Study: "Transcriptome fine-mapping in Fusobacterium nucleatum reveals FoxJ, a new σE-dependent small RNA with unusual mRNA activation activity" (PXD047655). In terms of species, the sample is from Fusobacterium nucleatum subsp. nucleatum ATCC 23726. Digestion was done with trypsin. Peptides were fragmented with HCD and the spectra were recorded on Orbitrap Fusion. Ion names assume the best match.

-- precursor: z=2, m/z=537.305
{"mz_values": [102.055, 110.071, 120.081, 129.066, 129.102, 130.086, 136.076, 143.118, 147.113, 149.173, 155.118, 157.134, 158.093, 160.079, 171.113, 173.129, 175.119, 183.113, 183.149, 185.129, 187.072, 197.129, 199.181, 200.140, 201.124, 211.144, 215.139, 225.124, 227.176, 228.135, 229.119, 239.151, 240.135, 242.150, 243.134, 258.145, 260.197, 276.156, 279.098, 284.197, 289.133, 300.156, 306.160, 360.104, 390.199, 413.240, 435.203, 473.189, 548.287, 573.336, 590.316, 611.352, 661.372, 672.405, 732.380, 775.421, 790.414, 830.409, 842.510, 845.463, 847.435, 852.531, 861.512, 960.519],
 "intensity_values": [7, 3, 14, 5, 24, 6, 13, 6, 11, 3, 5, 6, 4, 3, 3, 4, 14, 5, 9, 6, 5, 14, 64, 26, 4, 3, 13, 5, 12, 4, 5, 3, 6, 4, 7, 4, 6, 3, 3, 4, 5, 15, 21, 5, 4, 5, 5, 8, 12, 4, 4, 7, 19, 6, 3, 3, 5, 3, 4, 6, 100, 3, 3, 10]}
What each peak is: 175.119 [y1 +R], 306.160 [y2 +M], 435.203 [y3 +E], 548.287 [y4 +I], 661.372 [y5 +I], 790.414 [y6 +E], 847.435 [y7 +G], 960.519 [y8 +I], 227.176 [b2 +LI], 284.197 [b3 +G], 413.240 [b4 +E], 158.093 [y1-NH3], 289.133 [y2-NH3], 830.409 [y7-NH3], 199.181 [a2], 143.118 [internal IG-CO], 171.113 [internal IG], 187.072 [internal GE], 215.139 [internal EI-CO], 225.124 [internal EI-H2O], 243.134 [internal EI], 300.156 [internal IGE], 102.055 [imm(E)]
Peptide: LIGEIIEMR [99%]
Modified residues: none
Molecular formula: C47H84N12O14S
Monoisotopic mass: 1072.5951 Da
Matched intensity: 57%
From protein: V-type ATP synthase alpha chain (ntpA, D5RFM7)
Location: 35-43
Protein's organism: Fusobacterium nucleatum
Order taken from the database: none